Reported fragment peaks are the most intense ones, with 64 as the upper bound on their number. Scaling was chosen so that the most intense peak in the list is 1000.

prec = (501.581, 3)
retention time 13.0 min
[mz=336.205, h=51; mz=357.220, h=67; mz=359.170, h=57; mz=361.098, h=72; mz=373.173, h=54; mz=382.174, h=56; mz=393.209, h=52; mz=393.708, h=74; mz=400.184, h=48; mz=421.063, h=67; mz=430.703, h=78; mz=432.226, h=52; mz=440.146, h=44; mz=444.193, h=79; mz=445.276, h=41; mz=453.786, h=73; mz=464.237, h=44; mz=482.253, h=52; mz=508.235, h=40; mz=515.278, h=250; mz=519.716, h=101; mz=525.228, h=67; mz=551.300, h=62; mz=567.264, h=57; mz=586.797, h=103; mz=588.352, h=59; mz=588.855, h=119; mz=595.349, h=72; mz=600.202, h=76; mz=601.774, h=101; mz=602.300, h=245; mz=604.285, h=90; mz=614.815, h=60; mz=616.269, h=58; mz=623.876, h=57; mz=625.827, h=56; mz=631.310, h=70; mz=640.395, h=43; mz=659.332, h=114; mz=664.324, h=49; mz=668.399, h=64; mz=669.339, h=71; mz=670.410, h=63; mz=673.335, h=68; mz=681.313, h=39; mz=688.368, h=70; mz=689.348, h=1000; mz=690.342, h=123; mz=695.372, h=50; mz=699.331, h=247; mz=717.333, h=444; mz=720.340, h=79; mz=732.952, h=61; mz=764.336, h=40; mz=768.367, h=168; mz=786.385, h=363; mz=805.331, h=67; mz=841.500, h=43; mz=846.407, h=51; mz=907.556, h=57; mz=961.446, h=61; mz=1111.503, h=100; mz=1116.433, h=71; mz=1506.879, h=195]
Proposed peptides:
* GEIKDSSPSSSPSPK | 0.90
Cleavages seen: 4 of 14; Measured neutral mass: 1501.721 Da
Ions assigned:
  359.170 b7(2+)
  393.708 y8(2+)
  515.278 y5
  602.300 y12(2+)
  689.348 y7
  699.331 b7-H2O
  717.333 b7
  768.367 y8-H2O
  786.385 y8

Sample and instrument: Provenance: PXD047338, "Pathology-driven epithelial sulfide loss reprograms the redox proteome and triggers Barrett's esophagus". The specimen is from Homo sapiens. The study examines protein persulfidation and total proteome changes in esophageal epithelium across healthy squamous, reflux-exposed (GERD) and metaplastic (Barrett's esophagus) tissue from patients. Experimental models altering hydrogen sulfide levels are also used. Sample conditions: material: esophageal biopsy. The peptides come from proteins digested with trypsin. For these measurements the instrument was timsTOF Pro 2.